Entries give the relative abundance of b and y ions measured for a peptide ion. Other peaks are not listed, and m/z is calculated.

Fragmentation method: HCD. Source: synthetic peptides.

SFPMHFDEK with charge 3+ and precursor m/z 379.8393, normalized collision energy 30
806.350 53% <y6>
675.310 100% <y5>
600.260 2% <b5>
538.251 77% <y4>
452.205 37% <y7++>
403.679 16% <y6++>
391.182 37% <y3>
338.158 38% <y5++>
276.155 81% <y2>
235.108 28% <b2>
147.113 65% <y1>

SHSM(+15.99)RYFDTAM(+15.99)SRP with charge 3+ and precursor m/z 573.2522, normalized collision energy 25
940.419 2% <y8>
801.843 1% <b13++>
793.351 4% <y7>
747.329 57% <y12++>
703.813 6% <y11++>
680.276 2% <b11++>
678.324 7% <y6>
630.296 1% <y10++>
606.759 3% <b10++>
577.276 3% <y5>
571.240 5% <b9++>
552.245 100% <y9++>
520.716 13% <b8++>
506.239 4% <y4>
463.203 6% <b7++>
389.669 4% <b6++>
359.204 2% <y3>
339.666 1% <y6++>
312.130 3% <b3>
308.137 1% <b5++>
289.142 1% <y5++>
225.098 36% <b2>
116.071 2% <y1>

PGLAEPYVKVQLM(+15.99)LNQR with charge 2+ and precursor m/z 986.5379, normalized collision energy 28
1633.873 7% <y13>
1504.830 100% <y12>
1244.714 13% <y10>
1182.652 6% <b11>
1145.646 30% <y9>
1054.593 7% <b10>
1017.551 28% <y8>
955.525 12% <b9>
938.011 14% <y16++>
918.483 22% <y7>
909.501 13% <y15++>
852.959 16% <y14++>
827.430 16% <b8>
817.440 10% <y13++>
790.424 7% <y6>
752.919 60% <y12++>
728.361 13% <b7>
677.340 9% <y5>
565.298 7% <b6>
468.245 70% <b5>
417.220 7% <y3>
339.203 22% <b4>
268.166 26% <b3>
175.119 9% <y1>
155.081 16% <b2>

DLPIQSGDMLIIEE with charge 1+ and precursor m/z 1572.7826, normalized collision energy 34
1183.603 30% <b11>
1070.519 86% <b10>
957.435 100% <b9>
826.394 29% <b8>
654.346 24% <b6>
567.314 26% <b5>
439.255 29% <b4>
390.187 7% <y3>
326.171 41% <b3>
229.118 9% <b2>

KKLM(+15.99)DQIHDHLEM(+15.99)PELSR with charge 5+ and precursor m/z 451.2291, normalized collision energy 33
1125.572 2% <b9>
752.882 9% <b12++>
688.361 8% <b11++>
664.329 3% <b16+++>
631.819 39% <b10++>
601.330 42% <y5>
564.279 4% <y9++>
563.290 9% <b9++>
551.269 19% <b13+++>
505.776 3% <b8++>
504.278 20% <y4>
502.257 41% <b12+++>
459.243 8% <b11+++>
437.247 4% <b7++>
421.549 15% <b10+++>
375.235 100% <y3>
316.675 3% <b5++>
301.169 16% <y5++>
262.151 30% <y2>
257.197 3% <b2>
175.119 63% <y1>
129.102 62% <b2++>

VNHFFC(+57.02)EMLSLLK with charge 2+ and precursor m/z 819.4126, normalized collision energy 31
1491.712 1% <b12>
1424.707 7% <y11>
1378.628 2% <b11>
1287.648 44% <y10>
1265.544 10% <b10>
1178.512 10% <b9>
1140.579 59% <y9>
1065.428 18% <b8>
993.511 25% <y8>
934.388 16% <b7>
833.480 8% <y7>
805.345 6% <b6>
769.878 11% <y12++>
712.857 54% <y11++>
704.438 10% <y6>
645.314 12% <b5>
644.327 1% <y10++>
633.276 4% <b10++>
589.760 2% <b9++>
573.397 14% <y5>
533.218 7% <b8++>
498.246 24% <b4>
497.259 1% <y8++>
467.697 4% <b7++>
460.313 33% <y4>
373.281 13% <y3>
351.178 100% <b3>
260.197 43% <y2>
214.119 6% <b2>
147.113 44% <y1>

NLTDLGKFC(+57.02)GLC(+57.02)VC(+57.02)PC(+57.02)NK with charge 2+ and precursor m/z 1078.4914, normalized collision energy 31
1599.690 6% <y13>
1414.573 11% <y11>
1267.505 15% <y10>
1107.474 16% <y9>
1049.508 3% <b9>
964.928 7% <y16++>
937.369 14% <y7>
889.478 11% <b8>
856.891 12% <y14++>
800.349 3% <y13++>
777.338 8% <y6>
771.838 3% <y12++>
742.409 4% <b7>
678.270 40% <y5>
614.314 4% <b6>
557.293 9% <b5>
518.239 100% <y4>
444.209 22% <b4>
421.186 9% <y3>
329.182 8% <b3>
261.156 20% <y2>
228.134 25% <b2>
147.113 2% <y1>